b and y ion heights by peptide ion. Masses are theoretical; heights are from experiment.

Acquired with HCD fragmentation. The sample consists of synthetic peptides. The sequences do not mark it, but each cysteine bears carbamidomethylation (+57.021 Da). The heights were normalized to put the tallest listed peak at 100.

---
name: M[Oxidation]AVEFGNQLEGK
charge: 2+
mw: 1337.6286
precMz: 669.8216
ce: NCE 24
mzs: [147.1128,204.1343,219.0798,318.1482,333.1768,446.2609,447.1908,560.7853,574.3195,594.2592,651.2807,688.3624,745.3839,765.3236,892.4523,1006.4662,1021.4949,1120.5634,1135.5088,1191.6005]
intensities: [3,26,73,89,17,9,30,5,4,11,2,6,51,1,54,5,100,43,6,7]
label: ["y1+","y2+","b2+","b3+","y3+","y4+","b4+","y10++","y5+","b5+","b6+","y6+","y7+","b7+","y8+","b9+","y9+","y10+","b10+","y11+"]

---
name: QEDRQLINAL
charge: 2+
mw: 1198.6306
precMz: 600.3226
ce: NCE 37
mzs: [132.1019,203.1390,258.1085,317.1819,329.1512,385.6932,442.2352,499.2567,529.2365,534.7753,657.2951,770.3792,827.5098,883.4632,942.5367,997.5061,1068.5432,1071.5793]
intensities: [37,30,8,5,16,17,2,2,40,2,51,100,4,47,10,29,4,6]
label: ["y1+","y2+","b2+","y3+","b5++","b6++","b7++","b8++","b4+","b9++","b5+","b6+","y7+","b7+","y8+","b8+","b9+","y9+"]

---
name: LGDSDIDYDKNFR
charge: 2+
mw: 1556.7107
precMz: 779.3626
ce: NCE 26
mzs: [171.1128,175.1190,286.1397,322.1874,373.1718,436.2303,479.2249,488.1987,535.7669,564.3253,593.2804,601.2828,636.7964,679.3522,694.3099,716.3098,722.8206,842.4155,879.3730,957.4424,994.4000,1070.5265,1122.4950,1185.5535,1272.5854,1383.6063,1444.6339]
intensities: [5,8,18,5,8,17,2,40,19,39,11,16,73,26,46,24,64,55,2,100,11,45,5,18,9,4,3]
label: ["b2+","y1+","b3+","y2+","b4+","y3+","y7++","b5+","y8++","y4+","y9++","b6+","y10++","y5+","y11++","b7+","y12++","y6+","b8+","y7+","b9+","y8+","b10+","y9+","y10+","b12+","y12+"]

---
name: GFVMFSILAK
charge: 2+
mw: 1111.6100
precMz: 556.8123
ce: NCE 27
mzs: [147.1128,205.0972,218.1499,304.1656,331.2340,405.2331,435.2061,444.3181,454.7673,531.3501,678.4185,809.4590,895.4746,908.5274]
intensities: [5,52,7,39,8,2,4,3,7,18,67,100,3,49]
label: ["y1+","b2+","y2+","b3+","y3+","y7++","b4+","y4+","y8++","y5+","y6+","y7+","b8+","y8+"]

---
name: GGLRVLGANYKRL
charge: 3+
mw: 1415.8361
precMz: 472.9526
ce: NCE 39
mzs: [115.0502,132.1019,192.6213,228.1343,242.1555,288.2030,290.1843,327.2083,347.2057,384.2354,411.2350,416.2980,467.7771,483.3038,579.3613,595.3618,596.3879,643.3780,651.9039,653.4093,693.4042,724.4464,764.4413,821.4628,838.4894,934.5469]
intensities: [11,20,13,6,5,33,14,10,8,88,5,68,3,50,100,8,23,8,3,99,48,42,12,30,28,5]
label: ["b2+","y1+","b4++","b3+","b5++","y2+","y4++","b7++","y5++","b4+","y7++","y3+","y8++","b5+","y4+","y10++","b6+","b12++","y11++","b7+","y5+","b8+","y6+","y7+","b9+","y8+"]

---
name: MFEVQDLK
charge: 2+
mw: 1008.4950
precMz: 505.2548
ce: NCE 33
mzs: [147.1128,260.1969,279.1162,375.2238,408.1588,439.7346,503.2824,507.2272,602.3508,731.3934,878.4618]
intensities: [14,35,26,22,13,3,20,3,51,100,75]
label: ["y1+","y2+","b2+","y3+","b3+","y7++","y4+","b4+","y5+","y6+","y7+"]

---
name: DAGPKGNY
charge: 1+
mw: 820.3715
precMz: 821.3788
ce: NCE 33
mzs: [244.0928,341.1456,469.2405,481.2405,526.2620,578.2933,635.3148,640.3049,706.3519]
intensities: [16,25,27,27,61,100,75,53,65]
label: ["b3+","b4+","b5+","y4+","b6+","y5+","y6+","b7+","y7+"]

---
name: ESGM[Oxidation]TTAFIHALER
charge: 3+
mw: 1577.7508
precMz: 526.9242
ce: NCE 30
mzs: [175.1190,217.0819,274.1034,304.1616,313.1745,369.7165,417.2456,443.2507,478.7693,488.2827,529.2931,579.8170,625.3416,653.3347,681.8453,725.3614,738.4257,885.4941,956.5312,1057.5789,1158.6266]
intensities: [9,7,3,6,41,14,13,39,55,47,78,100,70,10,22,5,27,22,20,8,4]
label: ["y1+","b2+","b3+","y2+","y5++","y6++","y3+","y7++","y8++","y4+","y9++","y10++","y5+","y11++","y12++","y13++","y6+","y7+","y8+","y9+","y10+"]

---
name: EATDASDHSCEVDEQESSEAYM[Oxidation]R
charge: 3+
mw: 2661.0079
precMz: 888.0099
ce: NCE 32
mzs: [175.1190,201.0870,302.1347,322.1544,417.1616,430.1844,485.2177,488.1987,556.2548,602.2146,651.7488,685.2974,772.3294,773.7836,827.3166,837.8129,859.3615,914.3486,986.8860,988.4041,1074.3793,1116.4626,1123.4341,1203.4219,1231.4713,1245.5052,1302.4902,1360.5321,1417.5172,1459.6006,1546.5598,1748.6738]
intensities: [23,31,5,19,6,3,33,4,55,9,2,35,55,2,14,2,100,8,2,63,15,28,4,39,4,11,33,14,17,2,15,2]
label: ["y1+","b2+","b3+","y2+","b4+","y7++","y3+","b5+","y4+","b11++","b12++","y5+","y6+","b14++","b8+","b15++","y7+","b9+","y16++","y8+","b10+","y9+","y19++","b11+","y21++","y10+","b12+","y11+","b13+","y12+","b14+","y14+"]